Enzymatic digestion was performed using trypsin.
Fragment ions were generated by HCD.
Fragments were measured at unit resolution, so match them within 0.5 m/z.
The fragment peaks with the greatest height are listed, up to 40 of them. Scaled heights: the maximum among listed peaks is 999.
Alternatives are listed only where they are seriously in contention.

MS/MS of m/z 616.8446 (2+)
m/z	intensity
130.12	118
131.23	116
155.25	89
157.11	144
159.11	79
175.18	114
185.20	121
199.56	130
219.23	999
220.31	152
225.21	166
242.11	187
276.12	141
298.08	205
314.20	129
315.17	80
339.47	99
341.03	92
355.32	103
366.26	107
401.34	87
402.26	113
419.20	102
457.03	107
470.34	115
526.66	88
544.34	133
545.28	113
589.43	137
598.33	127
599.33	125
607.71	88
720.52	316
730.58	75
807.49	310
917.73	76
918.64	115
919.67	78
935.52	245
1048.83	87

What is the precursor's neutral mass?
First m/z − 1.00728, then × 2: 1231.675 Da.

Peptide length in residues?
Peptide length = 11 residues.

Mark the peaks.
175.18 = y1 +R, 419.20 = y3 +PF, 589.43 = y5 +GL, 720.52 = y6 +M, 807.49 = y7 +S, 935.52 = y8 +Q, 185.20 = b2 +AL, 401.34 = y3-18, 402.26 = y3-17, 157.11 = a2 or y1-18, 607.71 = precursor-18^2+

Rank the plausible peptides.
1) ALLQSMGLPFR	0.99

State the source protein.
Large ribosomal subunit protein uL5 (rplE, Q9RXJ0), residues 168 to 178.

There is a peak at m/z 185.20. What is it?
The peak at m/z 185.20 belongs to b2, i.e. the first 2 residues (AL), charge 1+.

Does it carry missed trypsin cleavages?
None were missed.

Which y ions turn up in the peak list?
y1, y3, y5, y6, y7 and y8.